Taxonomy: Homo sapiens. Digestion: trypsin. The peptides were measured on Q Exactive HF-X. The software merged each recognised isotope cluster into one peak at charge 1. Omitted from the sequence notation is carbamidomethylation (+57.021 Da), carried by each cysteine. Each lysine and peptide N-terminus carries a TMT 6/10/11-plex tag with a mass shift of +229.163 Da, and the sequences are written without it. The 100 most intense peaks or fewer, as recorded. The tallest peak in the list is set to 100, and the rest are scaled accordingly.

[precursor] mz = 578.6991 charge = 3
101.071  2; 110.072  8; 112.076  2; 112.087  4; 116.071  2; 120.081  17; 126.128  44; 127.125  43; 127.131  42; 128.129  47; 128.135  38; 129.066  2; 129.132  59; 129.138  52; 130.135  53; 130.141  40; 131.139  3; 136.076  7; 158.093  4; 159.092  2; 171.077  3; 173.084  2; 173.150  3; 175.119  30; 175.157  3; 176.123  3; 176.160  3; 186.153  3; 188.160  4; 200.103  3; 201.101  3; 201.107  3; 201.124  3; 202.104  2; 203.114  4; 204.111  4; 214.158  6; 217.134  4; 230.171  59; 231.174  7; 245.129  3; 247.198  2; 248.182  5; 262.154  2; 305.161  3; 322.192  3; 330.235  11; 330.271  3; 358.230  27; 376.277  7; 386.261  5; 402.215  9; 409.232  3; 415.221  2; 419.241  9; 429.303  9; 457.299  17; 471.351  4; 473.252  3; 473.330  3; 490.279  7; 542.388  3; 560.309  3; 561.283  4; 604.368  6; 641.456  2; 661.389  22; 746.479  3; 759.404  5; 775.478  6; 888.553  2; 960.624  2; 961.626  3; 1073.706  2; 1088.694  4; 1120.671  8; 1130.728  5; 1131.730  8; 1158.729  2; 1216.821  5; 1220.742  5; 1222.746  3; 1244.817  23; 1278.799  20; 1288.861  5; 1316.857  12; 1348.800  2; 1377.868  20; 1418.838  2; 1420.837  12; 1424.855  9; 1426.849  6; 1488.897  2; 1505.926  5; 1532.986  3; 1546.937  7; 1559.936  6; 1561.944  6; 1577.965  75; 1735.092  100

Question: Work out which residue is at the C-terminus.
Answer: Arginine [R].

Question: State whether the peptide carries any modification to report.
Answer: Negative.

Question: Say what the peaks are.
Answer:
ion	m/z
y1 +R	175.119
y2 +F	322.192
y3 +P	419.241
y4 +A	490.279
y6 +LK	960.624
y7 +I	1073.706
y8 +G	1130.728
b1 +Q	358.230
b2 +V	457.299
b3 +F	604.368
b4 +G	661.389
b7 +ILK	1244.817
y1-NH3	158.093
y2-NH3	305.161
y3-NH3	402.215
y4-NH3	473.252
a1	330.235
a2	429.303
a7	1216.821
LKA internal	542.388
GILK internal	641.456
Imm-Q	101.071
Imm-R-NH3	112.087
Imm-F	120.081
tag ion	230.171
reporter	126.128
reporter	127.125
reporter	127.131
reporter	128.129
reporter	128.135
reporter	129.132
reporter	129.138
reporter	130.135
reporter	130.141
reporter	131.139
y1 iso1	176.123
tag ion iso1	231.174

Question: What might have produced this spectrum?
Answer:
- QVFGILKAPFR: 99%

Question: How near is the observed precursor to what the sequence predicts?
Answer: Against the calculated m/z of 578.6992, the error is -0.2 ppm.